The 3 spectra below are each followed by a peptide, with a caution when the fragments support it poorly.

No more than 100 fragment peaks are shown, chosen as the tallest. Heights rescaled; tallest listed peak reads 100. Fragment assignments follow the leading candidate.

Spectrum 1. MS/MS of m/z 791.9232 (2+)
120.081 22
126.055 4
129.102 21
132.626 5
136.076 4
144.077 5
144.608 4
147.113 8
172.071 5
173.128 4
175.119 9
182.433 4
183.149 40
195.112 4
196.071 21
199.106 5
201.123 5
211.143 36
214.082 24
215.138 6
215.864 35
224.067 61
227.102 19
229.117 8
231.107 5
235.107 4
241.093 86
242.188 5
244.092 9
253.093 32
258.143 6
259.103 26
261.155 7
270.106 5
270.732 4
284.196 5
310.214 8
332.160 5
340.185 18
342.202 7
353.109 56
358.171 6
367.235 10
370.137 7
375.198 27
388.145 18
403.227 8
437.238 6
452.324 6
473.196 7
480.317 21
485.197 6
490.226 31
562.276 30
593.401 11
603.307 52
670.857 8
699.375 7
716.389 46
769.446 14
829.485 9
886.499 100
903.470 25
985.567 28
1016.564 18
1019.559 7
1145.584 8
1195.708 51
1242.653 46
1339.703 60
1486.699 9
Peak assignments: 147.113 [y1], 261.155 [y3], 375.198 [y4], 490.226 [y5], 603.307 [y6], 716.389 [y7], 829.485 [y8], 886.499 [y9], 985.567 [y10], 1195.708 [y12], 172.071 [b1], 259.103 [b2], 388.145 [b3], 485.197 [b4], 129.102 [y1-H2O], 358.171 [y4-NH3], 473.196 [y5-NH3], 699.375 [y7-NH3], 241.093 [b2-H2O], 370.137 [b3-H2O], 144.077 [a1], 231.107 [a2], 183.149 [internal PL-CO], 199.106 [internal EP-CO], 201.123 [internal LD-CO], 211.143 [internal PL], 227.102 [internal EP], 229.117 [internal LD], 284.196 [internal GII], 310.214 [internal PLV], 340.185 [internal EPL], 342.202 [internal ILD], 367.235 [internal PLVG], 480.317 [internal PLVGI], 593.401 [internal PLVGII]
Assignment: (cam)-NSEPLVGIILDNGGK (confidence 90%)

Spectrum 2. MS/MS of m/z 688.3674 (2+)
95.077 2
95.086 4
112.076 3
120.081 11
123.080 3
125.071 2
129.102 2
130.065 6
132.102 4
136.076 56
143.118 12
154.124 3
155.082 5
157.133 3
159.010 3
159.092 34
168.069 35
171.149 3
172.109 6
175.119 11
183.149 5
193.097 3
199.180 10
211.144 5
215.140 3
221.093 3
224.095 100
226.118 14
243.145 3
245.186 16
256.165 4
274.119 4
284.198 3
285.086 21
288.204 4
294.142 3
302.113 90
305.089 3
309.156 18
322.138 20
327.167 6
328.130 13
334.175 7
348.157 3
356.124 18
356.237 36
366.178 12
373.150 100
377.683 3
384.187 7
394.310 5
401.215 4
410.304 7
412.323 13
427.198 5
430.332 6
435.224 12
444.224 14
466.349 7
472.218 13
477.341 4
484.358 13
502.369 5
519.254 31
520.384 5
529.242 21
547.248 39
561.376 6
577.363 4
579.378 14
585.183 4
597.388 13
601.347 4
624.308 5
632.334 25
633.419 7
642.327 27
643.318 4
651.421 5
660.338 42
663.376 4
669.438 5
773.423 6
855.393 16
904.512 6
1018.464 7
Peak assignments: 132.102 [y1], 245.186 [y2], 904.512 [y9], 302.113 [b2], 373.150 [b3], 472.218 [b4], 855.393 [b9], 1018.464 [b10], 274.119 [a2], 444.224 [a4], 226.118 [internal PGA], 322.138 [internal TGY], 327.167 [internal PGAT], 334.175 [internal GYL], 384.187 [internal PGATG], 435.224 [internal TGYL], 547.248 [internal PGATGY], 136.076 [imm(Y)], 159.092 [imm(W)]
Assignment: WDAVPGATGYLIL (confidence 98%)

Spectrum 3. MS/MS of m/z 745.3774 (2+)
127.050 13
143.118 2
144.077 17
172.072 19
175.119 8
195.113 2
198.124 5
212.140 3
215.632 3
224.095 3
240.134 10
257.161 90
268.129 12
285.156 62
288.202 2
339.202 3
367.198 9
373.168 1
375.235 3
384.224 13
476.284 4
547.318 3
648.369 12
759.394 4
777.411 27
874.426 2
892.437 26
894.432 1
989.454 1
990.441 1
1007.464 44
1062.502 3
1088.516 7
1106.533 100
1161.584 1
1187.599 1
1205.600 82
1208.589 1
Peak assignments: 175.119 [y1], 288.202 [y2], 375.235 [y3], 476.284 [y4], 547.318 [y5], 648.369 [y6], 777.411 [y7], 892.437 [y8], 1007.464 [y9], 1106.533 [y10], 1205.600 [y11], 172.072 [b1], 285.156 [b2], 384.224 [b3], 759.394 [y7-H2O], 874.426 [y8-H2O], 989.454 [y9-H2O], 990.441 [y9-NH3], 1088.516 [y10-H2O], 1187.599 [y11-H2O], 268.129 [b2-NH3], 367.198 [b3-NH3], 144.077 [a1], 257.161 [a2]
Assignment: (cam)-NLVVDDETATSLR (confidence 70%) or something else (confidence 30%)

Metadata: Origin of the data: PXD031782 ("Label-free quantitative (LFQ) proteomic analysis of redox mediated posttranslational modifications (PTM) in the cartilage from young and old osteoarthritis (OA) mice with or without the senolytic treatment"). Species of origin: Mus musculus. The study asks whether intra-articular senolytic treatment (UBX0101, a p53/MDM2 interaction inhibitor) changes oxidative post-translational modifications (advanced glycation and lipoxidation end products) and protein abundance in knee joint cartilage of young and aged mice with surgically induced osteoarthritis. Young (10 week) and aged (19 month) male mice received anterior cruciate ligament transection and then vehicle or UBX0101 injections, and cartilage proteins were analysed by label-free proteomics. enzyme=trypsin. Instrument of acquisition: Q Exactive HF.